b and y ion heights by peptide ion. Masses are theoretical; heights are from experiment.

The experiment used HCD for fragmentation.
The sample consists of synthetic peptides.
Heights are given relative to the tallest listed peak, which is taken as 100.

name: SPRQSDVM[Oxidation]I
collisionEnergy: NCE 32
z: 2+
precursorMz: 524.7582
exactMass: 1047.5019
msms:
  - [132.102, 7.4, "y1"]
  - [185.092, 0.9, "b2"]
  - [279.137, 23.0, "y2"]
  - [336.159, 17.2, "b6++"]
  - [341.193, 2.3, "b3"]
  - [378.206, 1.8, "y3"]
  - [385.693, 10.9, "b7++"]
  - [459.211, 5.4, "b8++"]
  - [469.252, 3.3, "b4"]
  - [556.284, 3.9, "b5"]
  - [671.311, 100.0, "b6"]
  - [770.379, 85.7, "b7"]
  - [917.415, 19.5, "b8"]

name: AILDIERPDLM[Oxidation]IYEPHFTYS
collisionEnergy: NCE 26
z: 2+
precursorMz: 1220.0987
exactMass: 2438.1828
msms:
  - [413.239, 4.6, "b4"]
  - [517.229, 6.1, "y4"]
  - [654.288, 5.4, "y5"]
  - [751.341, 100.0, "y6"]
  - [811.467, 13.0, "b7"]
  - [880.384, 12.2, "y7"]
  - [892.919, 4.1, "y14++"]
  - [957.441, 3.0, "y15++"]
  - [961.988, 45.7, "b16++"]
  - [1013.983, 14.2, "y16++"]
  - [1023.547, 28.9, "b9"]
  - [1035.522, 37.2, "b17++"]
  - [1043.447, 8.3, "y8"]
  - [1086.046, 47.4, "b18++"]
  - [1156.531, 3.4, "y9"]
  - [1167.577, 29.5, "b19++"]
  - [1283.666, 8.7, "b11"]
  - [1396.750, 10.8, "b12"]
  - [1416.650, 9.5, "y11"]
  - [1559.814, 12.2, "b13"]
  - [1628.730, 5.3, "y13"]
  - [1688.856, 69.5, "b14"]

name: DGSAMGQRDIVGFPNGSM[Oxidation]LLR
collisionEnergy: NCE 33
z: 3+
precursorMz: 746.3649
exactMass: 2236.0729
msms:
  - [173.056, 8.7, "b2"]
  - [175.119, 26.7, "y1"]
  - [260.088, 13.0, "b3"]
  - [288.203, 7.4, "y2"]
  - [331.125, 11.9, "b4"]
  - [401.287, 7.2, "y3"]
  - [452.239, 98.2, "y8++"]
  - [459.690, 9.4, "b9++"]
  - [516.232, 5.1, "b10++"]
  - [525.774, 9.9, "y9++"]
  - [594.277, 5.2, "b12++"]
  - [692.376, 22.3, "y6"]
  - [806.419, 43.7, "y7"]
  - [888.465, 16.0, "y16++"]
  - [903.472, 100.0, "y8"]
  - [918.373, 31.0, "b9"]
  - [953.985, 10.9, "y17++"]
  - [989.503, 6.6, "y18++"]
  - [1031.458, 29.1, "b10"]
  - [1050.540, 8.9, "y9"]
  - [1107.562, 15.9, "y10"]
  - [1130.526, 11.1, "b11"]
  - [1187.547, 45.5, "b12"]
  - [1334.616, 36.4, "b13"]

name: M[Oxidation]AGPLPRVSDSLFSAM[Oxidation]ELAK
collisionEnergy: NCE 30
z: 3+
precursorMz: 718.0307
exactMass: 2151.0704
msms:
  - [147.113, 16.9, "y1"]
  - [218.150, 13.0, "y2"]
  - [219.080, 88.7, "b2"]
  - [276.101, 22.2, "b3"]
  - [331.234, 6.6, "y3"]
  - [383.194, 3.1, "y7++"]
  - [456.728, 6.4, "y8++"]
  - [520.763, 4.3, "b10++"]
  - [564.279, 14.8, "b11++"]
  - [607.312, 11.7, "y5"]
  - [678.349, 19.3, "y6"]
  - [765.381, 62.5, "y7"]
  - [833.927, 37.6, "y15++"]
  - [912.450, 55.8, "y8"]
  - [938.995, 61.7, "y17++"]
  - [967.506, 100.0, "y18++"]
  - [1003.025, 27.3, "y19++"]
  - [1112.566, 4.9, "y10"]
  - [1127.551, 20.8, "b11"]
  - [1240.635, 17.4, "b12"]

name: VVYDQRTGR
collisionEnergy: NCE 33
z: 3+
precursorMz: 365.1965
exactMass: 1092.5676
msms:
  - [175.119, 17.0, "y1"]
  - [199.144, 5.5, "b2"]
  - [232.140, 7.2, "y2"]
  - [245.148, 1.8, "y4++"]
  - [309.178, 100.0, "y5++"]
  - [333.188, 11.6, "y3"]
  - [366.691, 6.7, "y6++"]
  - [448.223, 51.4, "y7++"]
  - [497.757, 37.3, "y8++"]

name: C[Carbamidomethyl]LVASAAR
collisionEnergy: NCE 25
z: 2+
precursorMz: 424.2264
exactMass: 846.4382
msms:
  - [175.119, 3.8, "y1"]
  - [274.122, 40.9, "b2"]
  - [287.669, 1.0, "y6++"]
  - [317.193, 3.0, "y3"]
  - [344.211, 0.3, "y7++"]
  - [373.190, 16.3, "b3"]
  - [404.225, 16.1, "y4"]
  - [444.228, 1.3, "b4"]
  - [475.262, 63.0, "y5"]
  - [574.331, 100.0, "y6"]
  - [602.297, 0.8, "b6"]
  - [673.334, 0.3, "b7"]
  - [687.415, 6.4, "y7"]

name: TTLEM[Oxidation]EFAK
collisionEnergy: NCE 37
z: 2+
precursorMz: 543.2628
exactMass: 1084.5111
msms:
  - [147.113, 42.1, "y1"]
  - [203.103, 94.0, "b2"]
  - [218.150, 46.0, "y2"]
  - [316.187, 1.4, "b3"]
  - [365.218, 67.9, "y3"]
  - [385.673, 1.5, "y6++"]
  - [442.215, 10.1, "y7++"]
  - [445.229, 2.6, "b4"]
  - [492.739, 1.4, "y8++"]
  - [494.261, 37.3, "y4"]
  - [641.296, 56.7, "y5"]
  - [770.339, 100.0, "y6"]
  - [883.423, 71.8, "y7"]
  - [984.471, 8.9, "y8"]

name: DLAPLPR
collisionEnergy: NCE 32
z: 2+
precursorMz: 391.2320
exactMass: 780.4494
msms:
  - [175.119, 6.3, "y1"]
  - [229.118, 51.2, "b2"]
  - [241.658, 23.4, "y4++"]
  - [272.172, 26.1, "y2"]
  - [277.176, 1.6, "y5++"]
  - [300.155, 2.2, "b3"]
  - [385.256, 10.0, "y3"]
  - [482.309, 100.0, "y4"]
  - [553.346, 42.5, "y5"]

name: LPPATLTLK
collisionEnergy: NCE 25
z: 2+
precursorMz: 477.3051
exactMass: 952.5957
msms:
  - [147.113, 1.1, "y1"]
  - [211.144, 27.7, "b2"]
  - [260.197, 0.3, "y2"]
  - [308.197, 0.5, "b3"]
  - [361.245, 0.8, "y3"]
  - [372.237, 11.3, "y7++"]
  - [379.234, 0.3, "b4"]
  - [420.763, 100.0, "y8++"]
  - [474.329, 0.4, "y4"]
  - [480.282, 0.2, "b5"]
  - [575.376, 1.3, "y5"]
  - [593.366, 0.1, "b6"]
  - [646.413, 1.9, "y6"]
  - [694.413, 0.6, "b7"]
  - [743.466, 80.6, "y7"]
  - [807.497, 0.2, "b8"]
  - [840.519, 4.0, "y8"]

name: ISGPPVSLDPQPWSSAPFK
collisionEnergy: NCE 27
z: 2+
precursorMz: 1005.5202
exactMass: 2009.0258
msms:
  - [147.113, 3.0, "y1"]
  - [201.123, 1.2, "b2"]
  - [258.145, 2.3, "b3"]
  - [294.181, 12.7, "y2"]
  - [355.198, 5.0, "b4"]
  - [391.234, 33.4, "y3"]
  - [452.250, 2.5, "b5"]
  - [462.271, 8.2, "y4"]
  - [549.303, 8.6, "y5"]
  - [551.319, 24.0, "b6"]
  - [572.793, 0.7, "y10++"]
  - [630.306, 1.0, "y11++"]
  - [636.335, 12.0, "y6"]
  - [638.351, 11.3, "b7"]
  - [751.435, 8.1, "b8"]
  - [822.414, 2.2, "y7"]
  - [828.425, 2.7, "y15++"]
  - [866.462, 18.1, "b9"]
  - [876.951, 74.5, "y16++"]
  - [905.462, 26.2, "y17++"]
  - [919.467, 37.4, "y8"]
  - [948.978, 3.8, "y18++"]
  - [1047.526, 2.2, "y9"]
  - [1091.573, 7.1, "b11"]
  - [1144.579, 100.0, "y10"]
  - [1259.605, 38.3, "y11"]
  - [1372.690, 18.8, "y12"]
  - [1374.705, 2.9, "b13"]
  - [1459.722, 40.1, "y13"]
  - [1461.737, 3.2, "b14"]
  - [1548.769, 0.6, "b15"]
  - [1558.790, 4.3, "y14"]
  - [1619.806, 2.6, "b16"]
  - [1655.843, 19.6, "y15"]
  - [1809.917, 0.6, "y17"]

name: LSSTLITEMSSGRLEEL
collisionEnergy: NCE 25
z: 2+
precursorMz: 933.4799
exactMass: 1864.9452
msms:
  - [201.123, 8.9, "b2"]
  - [261.145, 3.4, "y2"]
  - [389.203, 18.4, "b4"]
  - [502.287, 26.1, "b5"]
  - [615.371, 13.5, "b6"]
  - [659.372, 4.6, "y5"]
  - [682.348, 5.3, "b13++"]
  - [716.394, 16.6, "y6"]
  - [803.426, 25.8, "y7"]
  - [867.933, 10.4, "b16++"]
  - [890.458, 42.7, "y8"]
  - [976.502, 3.5, "b9"]
  - [1021.498, 38.5, "y9"]
  - [1150.541, 36.8, "y10"]
  - [1251.589, 100.0, "y11"]
  - [1363.689, 7.9, "b13"]
  - [1364.673, 54.8, "y12"]
  - [1476.773, 7.6, "b14"]
  - [1477.757, 14.3, "y13"]
  - [1605.815, 5.0, "b15"]